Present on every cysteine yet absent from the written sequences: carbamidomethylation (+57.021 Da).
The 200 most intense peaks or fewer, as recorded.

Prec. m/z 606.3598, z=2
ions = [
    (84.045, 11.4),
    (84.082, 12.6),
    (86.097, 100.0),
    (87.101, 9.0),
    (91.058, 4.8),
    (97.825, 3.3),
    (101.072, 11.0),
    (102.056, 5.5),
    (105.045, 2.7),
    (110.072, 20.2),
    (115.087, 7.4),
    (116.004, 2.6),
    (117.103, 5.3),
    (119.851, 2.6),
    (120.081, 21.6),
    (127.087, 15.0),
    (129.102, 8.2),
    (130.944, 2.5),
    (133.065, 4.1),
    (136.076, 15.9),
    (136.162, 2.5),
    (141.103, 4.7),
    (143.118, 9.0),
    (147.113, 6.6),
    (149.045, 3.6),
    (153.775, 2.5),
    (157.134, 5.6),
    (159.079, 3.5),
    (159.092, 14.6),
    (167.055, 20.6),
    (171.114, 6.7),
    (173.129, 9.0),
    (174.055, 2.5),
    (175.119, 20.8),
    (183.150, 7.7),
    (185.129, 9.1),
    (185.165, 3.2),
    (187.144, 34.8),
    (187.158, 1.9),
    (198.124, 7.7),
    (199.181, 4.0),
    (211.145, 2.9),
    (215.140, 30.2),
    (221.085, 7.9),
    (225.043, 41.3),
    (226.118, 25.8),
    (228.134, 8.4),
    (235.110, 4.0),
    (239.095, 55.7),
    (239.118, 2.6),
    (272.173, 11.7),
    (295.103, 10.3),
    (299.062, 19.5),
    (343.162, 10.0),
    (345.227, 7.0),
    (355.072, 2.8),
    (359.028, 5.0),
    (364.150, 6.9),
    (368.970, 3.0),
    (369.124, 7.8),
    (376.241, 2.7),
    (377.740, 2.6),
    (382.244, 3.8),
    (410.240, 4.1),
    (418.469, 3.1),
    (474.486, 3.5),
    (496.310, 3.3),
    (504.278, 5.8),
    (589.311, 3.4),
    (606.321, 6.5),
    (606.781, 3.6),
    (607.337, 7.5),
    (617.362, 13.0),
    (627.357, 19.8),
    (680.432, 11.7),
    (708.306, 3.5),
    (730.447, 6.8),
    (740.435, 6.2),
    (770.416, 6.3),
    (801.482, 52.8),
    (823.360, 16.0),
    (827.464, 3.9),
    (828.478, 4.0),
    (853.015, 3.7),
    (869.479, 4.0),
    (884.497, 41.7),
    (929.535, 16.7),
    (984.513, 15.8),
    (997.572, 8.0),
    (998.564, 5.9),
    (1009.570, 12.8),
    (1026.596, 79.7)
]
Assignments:
* 175.119 = y1
* 272.173 = y2
* 627.357 = y6
* 740.435 = y7
* 827.464 = y8
* 884.497 = y9
* 997.572 = y10
* 215.140 = b2
* 187.144 = a2
* 84.045 = immonium Q-NH3
* 86.097 = immonium L/I
* 101.072 = immonium Q
* 87.101 = immonium L/I isotope
Leading candidate: TLLGSLGQAVPR
Chance of being right: 0.90
Modified residues: none; Formula: C53H94N16O16; Calculated monoisotopic mass: 1210.7034 Da; Matched intensity: 28%
Likely co-fragmented peptide: LAPQALLETVR (2+, m/z 605.86): b2 185.129, b4 410.240, y4 504.278, y5 617.362, y6 730.447, y7 801.482, y8 929.535, y9 1026.596

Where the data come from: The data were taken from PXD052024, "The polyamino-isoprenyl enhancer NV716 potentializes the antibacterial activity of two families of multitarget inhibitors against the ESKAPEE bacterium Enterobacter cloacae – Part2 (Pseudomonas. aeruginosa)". This one is from Pseudomonas aeruginosa BWHPSA046. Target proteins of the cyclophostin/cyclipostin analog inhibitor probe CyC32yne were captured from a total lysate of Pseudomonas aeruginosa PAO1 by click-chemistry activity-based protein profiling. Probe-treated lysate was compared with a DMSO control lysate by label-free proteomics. The sample: strain: PAO1; material: total cell lysate; extract: streptavidin enrichment of desthiobiotin-clicked proteins. Proteins were proteolysed with trypsin. The measurements were made on Q Exactive Plus. Processing: isotope clusters collapsed and converted to charge 1; other peaks left as measured.